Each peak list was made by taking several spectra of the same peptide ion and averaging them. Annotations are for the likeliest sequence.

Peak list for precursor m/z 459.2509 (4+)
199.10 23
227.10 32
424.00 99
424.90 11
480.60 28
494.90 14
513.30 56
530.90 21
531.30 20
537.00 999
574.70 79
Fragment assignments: a(2) (199.10), b(2) (227.10), y(7) 2+ (424.00), y(8) 2+ (480.60), y(14) 3+ or b(10)-NH3 2+ (537.00)
Potential peptides:
  ILAGDKNYITGDELRR (confidence 0.90)
Modifications: none
Calculated monoisotopic mass: 1832.9745 Da
Backbone bonds with an ion: 3 of 15
Residues the ladder does not order: A3-Y8, T10-R16

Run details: In terms of species, the sample is from Rattus norvegicus. Peptides were fragmented with CID. Low-resolution MS/MS; allow 0.5 m/z on fragment masses.